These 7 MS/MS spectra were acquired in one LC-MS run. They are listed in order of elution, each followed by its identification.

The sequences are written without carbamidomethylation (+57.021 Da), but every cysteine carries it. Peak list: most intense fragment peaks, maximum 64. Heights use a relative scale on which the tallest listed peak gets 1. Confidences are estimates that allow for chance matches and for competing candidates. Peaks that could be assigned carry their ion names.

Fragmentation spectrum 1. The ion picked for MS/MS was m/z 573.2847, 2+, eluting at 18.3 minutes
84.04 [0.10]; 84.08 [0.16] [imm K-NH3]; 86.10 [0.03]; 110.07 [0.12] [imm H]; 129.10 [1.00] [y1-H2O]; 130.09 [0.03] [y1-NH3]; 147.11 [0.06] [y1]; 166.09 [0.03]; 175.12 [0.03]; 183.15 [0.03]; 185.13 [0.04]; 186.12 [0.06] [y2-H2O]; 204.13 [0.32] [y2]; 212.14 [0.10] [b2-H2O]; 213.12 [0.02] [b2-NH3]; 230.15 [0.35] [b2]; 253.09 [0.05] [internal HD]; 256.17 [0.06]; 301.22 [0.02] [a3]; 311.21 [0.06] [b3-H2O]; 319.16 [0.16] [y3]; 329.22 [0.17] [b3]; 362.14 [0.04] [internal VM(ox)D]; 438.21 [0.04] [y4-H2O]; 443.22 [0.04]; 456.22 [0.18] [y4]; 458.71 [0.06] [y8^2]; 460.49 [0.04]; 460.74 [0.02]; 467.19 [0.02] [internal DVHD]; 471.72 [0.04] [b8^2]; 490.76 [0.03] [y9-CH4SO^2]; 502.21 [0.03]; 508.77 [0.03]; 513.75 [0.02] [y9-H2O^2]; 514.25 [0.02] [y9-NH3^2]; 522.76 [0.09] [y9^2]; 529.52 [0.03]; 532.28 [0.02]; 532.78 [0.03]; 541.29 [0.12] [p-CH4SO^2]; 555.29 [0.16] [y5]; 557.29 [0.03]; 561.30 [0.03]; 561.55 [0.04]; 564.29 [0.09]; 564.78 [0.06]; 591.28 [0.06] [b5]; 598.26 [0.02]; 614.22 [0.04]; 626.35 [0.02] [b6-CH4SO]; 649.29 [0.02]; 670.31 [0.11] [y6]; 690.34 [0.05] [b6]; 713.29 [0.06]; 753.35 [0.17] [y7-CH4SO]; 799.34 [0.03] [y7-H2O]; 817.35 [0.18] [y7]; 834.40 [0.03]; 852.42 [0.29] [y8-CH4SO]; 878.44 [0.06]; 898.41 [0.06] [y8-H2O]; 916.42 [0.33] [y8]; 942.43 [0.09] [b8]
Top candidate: TKVM(ox)DVHDGK
Assignment confidence: secure, 99%
Precursor mass error: +0.2 ppm; Protein: Keratin, type I cytoskeletal 14 (KRT14, P02533)

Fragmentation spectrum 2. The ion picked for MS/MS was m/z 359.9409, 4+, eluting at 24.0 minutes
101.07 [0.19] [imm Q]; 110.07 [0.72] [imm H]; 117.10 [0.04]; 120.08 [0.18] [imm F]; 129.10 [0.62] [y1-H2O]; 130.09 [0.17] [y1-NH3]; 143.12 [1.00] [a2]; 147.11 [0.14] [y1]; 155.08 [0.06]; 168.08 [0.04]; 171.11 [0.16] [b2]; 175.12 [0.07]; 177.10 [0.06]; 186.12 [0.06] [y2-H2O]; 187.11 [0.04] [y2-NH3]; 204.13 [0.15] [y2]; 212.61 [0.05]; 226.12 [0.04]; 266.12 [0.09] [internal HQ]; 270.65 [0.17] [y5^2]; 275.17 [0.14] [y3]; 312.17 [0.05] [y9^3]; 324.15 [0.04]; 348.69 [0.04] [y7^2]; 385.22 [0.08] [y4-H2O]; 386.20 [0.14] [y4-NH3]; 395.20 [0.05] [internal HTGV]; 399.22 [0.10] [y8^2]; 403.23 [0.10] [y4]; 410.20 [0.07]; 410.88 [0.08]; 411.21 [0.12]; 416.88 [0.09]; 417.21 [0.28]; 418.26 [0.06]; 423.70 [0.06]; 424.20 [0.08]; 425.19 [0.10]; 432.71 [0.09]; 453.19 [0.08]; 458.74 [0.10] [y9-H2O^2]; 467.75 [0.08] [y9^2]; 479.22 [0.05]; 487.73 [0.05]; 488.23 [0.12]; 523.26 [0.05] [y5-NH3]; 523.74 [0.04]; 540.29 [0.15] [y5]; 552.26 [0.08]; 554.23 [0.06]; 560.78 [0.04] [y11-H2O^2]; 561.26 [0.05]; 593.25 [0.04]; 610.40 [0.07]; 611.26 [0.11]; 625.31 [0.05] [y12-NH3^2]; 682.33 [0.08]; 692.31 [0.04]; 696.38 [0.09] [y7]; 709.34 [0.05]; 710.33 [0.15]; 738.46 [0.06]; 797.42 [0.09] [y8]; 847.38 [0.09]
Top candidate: AVQGFHTGVHQAGK
Assignment confidence: secure, 99%
Precursor mass error: +1.7 ppm; Protein: Suprabasin (SBSN, Q6UWP8)

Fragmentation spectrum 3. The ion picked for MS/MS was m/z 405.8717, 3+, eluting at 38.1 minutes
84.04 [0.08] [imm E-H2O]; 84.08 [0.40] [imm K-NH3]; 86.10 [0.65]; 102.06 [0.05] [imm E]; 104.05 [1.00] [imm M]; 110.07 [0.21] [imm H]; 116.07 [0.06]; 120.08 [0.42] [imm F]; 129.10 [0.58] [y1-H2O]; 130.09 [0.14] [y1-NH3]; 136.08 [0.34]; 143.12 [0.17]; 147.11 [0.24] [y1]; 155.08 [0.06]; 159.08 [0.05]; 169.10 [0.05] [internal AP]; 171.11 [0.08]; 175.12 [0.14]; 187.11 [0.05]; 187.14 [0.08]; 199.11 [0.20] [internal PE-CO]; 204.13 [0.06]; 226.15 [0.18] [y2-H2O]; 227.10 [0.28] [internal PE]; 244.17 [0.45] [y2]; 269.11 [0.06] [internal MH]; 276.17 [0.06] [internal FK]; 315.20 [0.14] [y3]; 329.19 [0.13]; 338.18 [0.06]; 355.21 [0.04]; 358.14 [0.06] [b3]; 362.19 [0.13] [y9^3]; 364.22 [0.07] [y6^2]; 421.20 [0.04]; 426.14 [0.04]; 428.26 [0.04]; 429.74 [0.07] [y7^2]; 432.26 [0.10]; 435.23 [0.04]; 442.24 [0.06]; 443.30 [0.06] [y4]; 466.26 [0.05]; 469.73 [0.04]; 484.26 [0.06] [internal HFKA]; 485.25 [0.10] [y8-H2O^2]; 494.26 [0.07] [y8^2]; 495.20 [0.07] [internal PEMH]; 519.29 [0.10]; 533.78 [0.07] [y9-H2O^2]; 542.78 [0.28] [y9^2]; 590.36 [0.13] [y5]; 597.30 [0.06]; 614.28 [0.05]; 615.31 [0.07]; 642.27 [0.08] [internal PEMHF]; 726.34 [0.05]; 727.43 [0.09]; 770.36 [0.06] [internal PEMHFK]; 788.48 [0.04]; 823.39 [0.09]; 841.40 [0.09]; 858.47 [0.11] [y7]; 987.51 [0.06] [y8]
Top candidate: MPEMHFKAPK
Assignment confidence: secure, 99%
Precursor mass error: -0.6 ppm; Protein: Neuroblast differentiation-associated protein AHNAK (AHNAK, Q09666)

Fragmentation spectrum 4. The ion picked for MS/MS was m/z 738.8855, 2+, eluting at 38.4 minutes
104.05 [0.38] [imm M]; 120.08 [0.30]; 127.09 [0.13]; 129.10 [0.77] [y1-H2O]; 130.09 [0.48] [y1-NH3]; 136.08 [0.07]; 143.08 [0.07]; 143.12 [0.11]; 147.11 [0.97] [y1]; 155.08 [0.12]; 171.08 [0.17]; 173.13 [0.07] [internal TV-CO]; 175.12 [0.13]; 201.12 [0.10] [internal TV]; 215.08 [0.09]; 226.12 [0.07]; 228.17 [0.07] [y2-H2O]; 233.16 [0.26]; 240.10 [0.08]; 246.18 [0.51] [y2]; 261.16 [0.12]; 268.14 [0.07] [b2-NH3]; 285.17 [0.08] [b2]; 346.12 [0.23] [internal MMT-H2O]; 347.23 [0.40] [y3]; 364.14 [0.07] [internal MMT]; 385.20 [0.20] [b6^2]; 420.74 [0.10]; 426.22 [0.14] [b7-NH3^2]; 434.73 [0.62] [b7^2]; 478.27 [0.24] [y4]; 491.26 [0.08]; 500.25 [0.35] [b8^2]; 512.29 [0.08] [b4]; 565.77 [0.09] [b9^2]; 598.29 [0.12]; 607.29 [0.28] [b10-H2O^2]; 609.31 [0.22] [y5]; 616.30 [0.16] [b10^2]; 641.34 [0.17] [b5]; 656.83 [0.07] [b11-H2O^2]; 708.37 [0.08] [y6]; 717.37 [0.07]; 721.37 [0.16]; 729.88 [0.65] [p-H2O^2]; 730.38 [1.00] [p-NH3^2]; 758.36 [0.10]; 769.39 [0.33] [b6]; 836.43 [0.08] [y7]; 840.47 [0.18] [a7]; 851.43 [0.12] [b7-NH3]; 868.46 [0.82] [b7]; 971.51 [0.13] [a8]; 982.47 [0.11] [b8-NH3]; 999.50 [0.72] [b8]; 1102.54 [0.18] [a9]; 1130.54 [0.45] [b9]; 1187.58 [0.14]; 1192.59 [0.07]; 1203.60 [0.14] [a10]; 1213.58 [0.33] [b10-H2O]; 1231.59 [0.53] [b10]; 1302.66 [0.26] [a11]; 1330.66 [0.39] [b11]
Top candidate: QRVQEQVMMTVK
Assignment confidence: secure, 99%
Precursor mass error: -1.6 ppm; Protein: Plakophilin-1 (PKP1, Q13835)

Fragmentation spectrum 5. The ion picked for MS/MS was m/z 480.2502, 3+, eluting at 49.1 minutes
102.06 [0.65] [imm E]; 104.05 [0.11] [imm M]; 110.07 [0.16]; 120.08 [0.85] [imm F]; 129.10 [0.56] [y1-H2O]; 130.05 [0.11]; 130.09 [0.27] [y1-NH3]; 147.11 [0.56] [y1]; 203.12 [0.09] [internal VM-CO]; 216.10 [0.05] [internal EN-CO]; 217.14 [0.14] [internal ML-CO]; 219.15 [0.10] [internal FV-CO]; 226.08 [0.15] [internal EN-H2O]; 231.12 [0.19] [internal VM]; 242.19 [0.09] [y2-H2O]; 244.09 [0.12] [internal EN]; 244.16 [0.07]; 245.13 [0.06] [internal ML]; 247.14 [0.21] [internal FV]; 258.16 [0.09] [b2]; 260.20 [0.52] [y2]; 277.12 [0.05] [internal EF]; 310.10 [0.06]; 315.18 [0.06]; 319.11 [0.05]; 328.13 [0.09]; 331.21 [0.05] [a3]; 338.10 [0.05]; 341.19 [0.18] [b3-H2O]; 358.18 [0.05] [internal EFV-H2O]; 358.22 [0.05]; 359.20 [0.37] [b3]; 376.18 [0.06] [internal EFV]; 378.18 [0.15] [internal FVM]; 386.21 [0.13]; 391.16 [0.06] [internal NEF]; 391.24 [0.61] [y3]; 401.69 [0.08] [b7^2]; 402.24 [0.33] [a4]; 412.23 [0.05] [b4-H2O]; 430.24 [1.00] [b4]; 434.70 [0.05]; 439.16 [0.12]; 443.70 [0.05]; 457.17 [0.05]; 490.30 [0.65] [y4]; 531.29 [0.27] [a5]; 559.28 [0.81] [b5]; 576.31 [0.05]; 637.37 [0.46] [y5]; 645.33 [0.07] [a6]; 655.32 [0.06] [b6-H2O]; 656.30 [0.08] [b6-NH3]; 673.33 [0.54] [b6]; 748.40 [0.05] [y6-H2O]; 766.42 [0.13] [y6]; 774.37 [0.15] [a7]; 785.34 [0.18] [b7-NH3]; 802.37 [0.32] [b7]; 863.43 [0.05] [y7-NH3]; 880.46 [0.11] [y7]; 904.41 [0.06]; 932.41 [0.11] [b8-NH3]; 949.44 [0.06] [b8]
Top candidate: RTTAENEFVMLK
Assignment confidence: secure, 99%
Precursor mass error: +0.1 ppm; Protein: Keratin, type II cytoskeletal 5 (KRT5, P13647)

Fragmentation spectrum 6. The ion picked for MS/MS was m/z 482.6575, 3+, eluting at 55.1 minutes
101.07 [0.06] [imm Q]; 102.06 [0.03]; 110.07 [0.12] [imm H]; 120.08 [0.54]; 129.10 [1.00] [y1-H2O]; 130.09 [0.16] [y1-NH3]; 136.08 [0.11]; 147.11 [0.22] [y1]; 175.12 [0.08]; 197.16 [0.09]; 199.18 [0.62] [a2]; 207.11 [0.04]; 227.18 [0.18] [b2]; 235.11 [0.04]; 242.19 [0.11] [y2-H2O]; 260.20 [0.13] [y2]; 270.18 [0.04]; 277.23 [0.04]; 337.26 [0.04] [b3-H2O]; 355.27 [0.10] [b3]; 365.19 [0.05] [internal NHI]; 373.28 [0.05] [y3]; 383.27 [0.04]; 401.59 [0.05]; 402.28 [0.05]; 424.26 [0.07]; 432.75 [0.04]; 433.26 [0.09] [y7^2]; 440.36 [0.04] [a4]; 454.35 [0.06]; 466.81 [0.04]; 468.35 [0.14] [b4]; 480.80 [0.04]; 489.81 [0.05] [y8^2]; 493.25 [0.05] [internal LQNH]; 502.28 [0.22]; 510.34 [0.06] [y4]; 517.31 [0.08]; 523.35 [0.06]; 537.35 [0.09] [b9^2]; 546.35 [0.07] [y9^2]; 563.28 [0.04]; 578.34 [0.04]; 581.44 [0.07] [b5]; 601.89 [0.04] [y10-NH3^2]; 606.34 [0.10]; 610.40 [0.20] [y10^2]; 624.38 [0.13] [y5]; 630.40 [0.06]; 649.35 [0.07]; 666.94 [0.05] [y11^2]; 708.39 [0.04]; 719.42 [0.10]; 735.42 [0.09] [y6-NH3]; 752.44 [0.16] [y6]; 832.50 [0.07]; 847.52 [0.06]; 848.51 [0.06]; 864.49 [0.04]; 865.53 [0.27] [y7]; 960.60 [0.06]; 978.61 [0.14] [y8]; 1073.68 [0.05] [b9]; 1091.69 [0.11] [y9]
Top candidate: LLKLILQNHILK
Assignment confidence: secure, 99%
Precursor mass error: +0.9 ppm; Protein: Periostin (POSTN, Q15063)

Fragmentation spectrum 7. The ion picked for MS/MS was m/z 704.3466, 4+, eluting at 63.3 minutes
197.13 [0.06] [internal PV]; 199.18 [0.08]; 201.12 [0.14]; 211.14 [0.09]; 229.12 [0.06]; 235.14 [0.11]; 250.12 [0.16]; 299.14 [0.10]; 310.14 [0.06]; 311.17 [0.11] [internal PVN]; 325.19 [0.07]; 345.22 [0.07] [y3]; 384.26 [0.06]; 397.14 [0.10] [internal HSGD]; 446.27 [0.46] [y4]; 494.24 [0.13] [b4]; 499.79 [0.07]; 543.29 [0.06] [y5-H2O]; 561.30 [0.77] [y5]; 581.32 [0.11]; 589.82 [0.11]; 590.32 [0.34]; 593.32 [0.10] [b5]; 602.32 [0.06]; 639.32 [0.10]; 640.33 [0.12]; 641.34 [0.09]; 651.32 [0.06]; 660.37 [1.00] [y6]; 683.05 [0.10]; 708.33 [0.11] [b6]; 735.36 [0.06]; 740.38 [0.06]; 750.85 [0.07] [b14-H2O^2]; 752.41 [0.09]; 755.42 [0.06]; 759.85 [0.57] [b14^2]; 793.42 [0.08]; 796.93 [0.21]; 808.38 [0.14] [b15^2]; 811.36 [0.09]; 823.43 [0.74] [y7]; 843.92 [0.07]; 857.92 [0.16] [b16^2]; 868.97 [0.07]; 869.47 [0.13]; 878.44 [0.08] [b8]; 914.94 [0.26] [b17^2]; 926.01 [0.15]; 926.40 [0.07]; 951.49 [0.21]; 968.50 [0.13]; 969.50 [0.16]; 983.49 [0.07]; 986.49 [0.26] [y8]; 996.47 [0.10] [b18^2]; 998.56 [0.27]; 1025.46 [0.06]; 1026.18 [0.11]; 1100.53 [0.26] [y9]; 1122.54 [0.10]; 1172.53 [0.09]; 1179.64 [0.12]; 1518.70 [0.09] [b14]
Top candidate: SMKFVDGLMIHSGDPVNYYVDTAVR
Assignment confidence: secure, 99%
Precursor mass error: +2.0 ppm; Protein: Small ribosomal subunit protein uS3 (RPS3, P23396)

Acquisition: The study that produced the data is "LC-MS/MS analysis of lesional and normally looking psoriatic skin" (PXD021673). The sample comes from Homo sapiens. Recorded for this sample: material: healthy skin; clinical group: healthy volunteer. Cleaved with trypsin. Spectra were acquired by HCD fragmentation; the instrument was Q Exactive.